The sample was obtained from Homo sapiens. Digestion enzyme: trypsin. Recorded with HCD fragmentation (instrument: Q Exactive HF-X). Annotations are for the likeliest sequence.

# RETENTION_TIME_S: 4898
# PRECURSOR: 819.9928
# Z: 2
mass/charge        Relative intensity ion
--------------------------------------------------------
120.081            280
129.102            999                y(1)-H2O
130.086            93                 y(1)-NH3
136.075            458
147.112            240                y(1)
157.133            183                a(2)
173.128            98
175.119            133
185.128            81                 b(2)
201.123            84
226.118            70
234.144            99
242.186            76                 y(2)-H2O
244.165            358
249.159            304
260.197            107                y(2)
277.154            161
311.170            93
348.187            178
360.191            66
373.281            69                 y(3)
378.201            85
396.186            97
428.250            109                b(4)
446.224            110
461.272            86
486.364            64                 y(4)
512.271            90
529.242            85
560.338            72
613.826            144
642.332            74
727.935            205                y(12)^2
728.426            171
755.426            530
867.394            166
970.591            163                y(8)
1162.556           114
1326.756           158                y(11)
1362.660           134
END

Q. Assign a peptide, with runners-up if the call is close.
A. ALKDQINQLELLLK
Conf.: 99%

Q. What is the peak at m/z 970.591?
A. m/z 970.591 is assigned as y(8), that is, the last 8 residues (NQLELLLK), charge 1+.

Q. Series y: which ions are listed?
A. y1, y2, y3, y4, y8, y11 and y12.

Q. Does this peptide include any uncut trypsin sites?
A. 1, C-terminal to K3.